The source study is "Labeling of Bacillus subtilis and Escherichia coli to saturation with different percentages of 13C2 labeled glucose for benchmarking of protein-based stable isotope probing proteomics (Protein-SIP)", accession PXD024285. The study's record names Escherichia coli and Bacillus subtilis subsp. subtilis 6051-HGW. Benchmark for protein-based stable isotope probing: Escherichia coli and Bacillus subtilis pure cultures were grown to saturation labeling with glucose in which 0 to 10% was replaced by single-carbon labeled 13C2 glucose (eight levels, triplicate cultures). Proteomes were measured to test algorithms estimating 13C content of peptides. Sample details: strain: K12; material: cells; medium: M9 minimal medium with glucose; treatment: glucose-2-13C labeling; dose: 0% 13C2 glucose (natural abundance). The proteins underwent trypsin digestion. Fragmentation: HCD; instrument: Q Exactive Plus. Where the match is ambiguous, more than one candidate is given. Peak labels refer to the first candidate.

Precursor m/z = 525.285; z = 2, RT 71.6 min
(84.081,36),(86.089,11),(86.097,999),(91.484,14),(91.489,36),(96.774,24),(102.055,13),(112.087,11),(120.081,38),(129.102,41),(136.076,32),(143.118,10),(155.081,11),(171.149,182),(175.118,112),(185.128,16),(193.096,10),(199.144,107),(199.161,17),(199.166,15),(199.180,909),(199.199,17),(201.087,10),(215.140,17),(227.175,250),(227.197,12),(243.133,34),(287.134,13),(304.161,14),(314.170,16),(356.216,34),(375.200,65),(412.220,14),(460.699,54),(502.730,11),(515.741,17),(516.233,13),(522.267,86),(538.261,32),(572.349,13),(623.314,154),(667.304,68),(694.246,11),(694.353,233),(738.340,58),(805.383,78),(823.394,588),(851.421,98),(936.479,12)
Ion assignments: 86.097 is immonium L/I; 199.180 is a(2); 823.394 is y(7); 227.175 is b(2); 694.353 is y(6); 623.314 is y(5); 175.118 is y(1); 522.267 is y(4); 805.383 is y(7)-18; 375.200 is y(3); 120.081 is immonium F; 356.216 is b(3); 243.133 is int. IE; 215.140 is int. IE-28; 314.170 is int. IEA; 304.161 is y(2); 102.055 is immonium E; 287.134 is y(2)-17; 936.479 is y(8); 112.087 is immonium R-17; 201.087 is int. EA
Sequence: LIEATFAER (99%)
Chemical formula: C47H76N12O15
Backbone bonds with an ion: 8 of 8
Source protein: Acetylornithine/succinyldiaminopimelate aminotransferase (argD, Q8X4S6)
Position in protein: 93-101
Organism: Escherichia coli
Residues whose order the peaks leave open: none